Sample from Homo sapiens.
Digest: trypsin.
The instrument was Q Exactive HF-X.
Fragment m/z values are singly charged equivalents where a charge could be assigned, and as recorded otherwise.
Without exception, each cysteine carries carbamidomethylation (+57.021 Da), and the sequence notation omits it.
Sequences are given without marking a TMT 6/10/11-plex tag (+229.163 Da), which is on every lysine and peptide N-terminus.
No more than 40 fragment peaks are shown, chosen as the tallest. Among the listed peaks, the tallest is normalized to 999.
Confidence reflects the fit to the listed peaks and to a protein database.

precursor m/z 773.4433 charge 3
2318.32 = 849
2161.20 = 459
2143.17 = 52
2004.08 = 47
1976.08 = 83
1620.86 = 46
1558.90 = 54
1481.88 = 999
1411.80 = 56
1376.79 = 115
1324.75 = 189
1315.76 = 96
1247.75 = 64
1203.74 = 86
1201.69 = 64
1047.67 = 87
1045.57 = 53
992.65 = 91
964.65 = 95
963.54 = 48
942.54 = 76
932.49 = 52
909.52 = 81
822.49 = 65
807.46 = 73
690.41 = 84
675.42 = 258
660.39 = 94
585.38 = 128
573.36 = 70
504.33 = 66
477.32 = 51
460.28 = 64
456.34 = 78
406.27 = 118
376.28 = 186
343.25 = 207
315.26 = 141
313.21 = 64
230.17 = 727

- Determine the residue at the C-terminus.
  Lysine, i.e. K.

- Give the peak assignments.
  cleaved tag 230.17; a1 315.26; b1 343.25; y1 376.28; b2 456.34; y2 504.33; b3 585.38; y3 690.41; b6 942.54; y4 1047.67; y6 1247.75; y7 1376.79; y9 1620.86; y12 1976.08; precursor 2318.32

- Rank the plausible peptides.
  IIEIEDEAEKWQK
Certainty: 99%
Alternative assignments: none

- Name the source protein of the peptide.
  Tripartite motif-containing protein 29 (TRIM29, Q14134), residues 282 to 294.

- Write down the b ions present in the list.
  b1, b2, b3 and b6.